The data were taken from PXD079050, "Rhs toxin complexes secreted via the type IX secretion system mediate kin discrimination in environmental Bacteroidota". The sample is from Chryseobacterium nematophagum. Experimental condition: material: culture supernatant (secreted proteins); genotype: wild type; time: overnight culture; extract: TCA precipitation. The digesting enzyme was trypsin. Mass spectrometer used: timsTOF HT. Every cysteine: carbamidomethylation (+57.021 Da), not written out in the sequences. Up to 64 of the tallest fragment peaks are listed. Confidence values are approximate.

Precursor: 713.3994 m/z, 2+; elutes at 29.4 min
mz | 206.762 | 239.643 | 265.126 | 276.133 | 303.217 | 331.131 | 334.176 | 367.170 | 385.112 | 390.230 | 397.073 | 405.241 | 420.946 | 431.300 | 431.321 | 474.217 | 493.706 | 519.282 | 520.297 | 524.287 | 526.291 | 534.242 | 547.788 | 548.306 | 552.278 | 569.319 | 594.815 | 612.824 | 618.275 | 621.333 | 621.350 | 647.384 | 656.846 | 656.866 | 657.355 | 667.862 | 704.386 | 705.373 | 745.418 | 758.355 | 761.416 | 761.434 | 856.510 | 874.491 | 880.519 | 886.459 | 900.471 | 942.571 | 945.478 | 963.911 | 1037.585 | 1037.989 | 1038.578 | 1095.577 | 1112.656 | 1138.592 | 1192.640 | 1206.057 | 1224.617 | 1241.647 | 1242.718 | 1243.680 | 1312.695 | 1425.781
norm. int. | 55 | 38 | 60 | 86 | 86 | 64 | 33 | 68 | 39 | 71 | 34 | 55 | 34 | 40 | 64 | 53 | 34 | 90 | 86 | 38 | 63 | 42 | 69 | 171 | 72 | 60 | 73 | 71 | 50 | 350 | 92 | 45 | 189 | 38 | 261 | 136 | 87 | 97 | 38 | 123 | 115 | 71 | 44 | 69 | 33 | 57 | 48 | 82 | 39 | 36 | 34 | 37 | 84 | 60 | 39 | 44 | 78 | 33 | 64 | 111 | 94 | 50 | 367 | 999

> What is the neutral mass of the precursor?
First m/z − 1.00728, then × 2: 1424.784 Da.

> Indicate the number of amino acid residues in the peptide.
Residue count: 12.

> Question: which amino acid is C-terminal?
That is arginine (R).

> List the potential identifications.
IAFGYLNTDKKR
Confidence: 99%
Lower-ranked matches: n/a

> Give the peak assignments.
276.13 is int(AFG); 303.22 is y2; 334.18 is int(GYL); 431.30 is y3; 519.28 is y8++; 524.29 is a5; 552.28 is b5; 612.82 is y10-NH3++; 621.33 is y10++; 647.38 is y5; 656.85 is y11++; 704.39 is parent-H2O++; 761.43 is y6; 856.51 is y7-H2O; 1037.59 is y8; 1224.62 is y10-NH3; 1241.65 is y10; 1312.70 is y11; 1425.78 is parent

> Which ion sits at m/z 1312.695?
m/z: 1312.695 | Ion: y11 | Description: the last 11 residues (AFGYLNTDKKR), charge 1+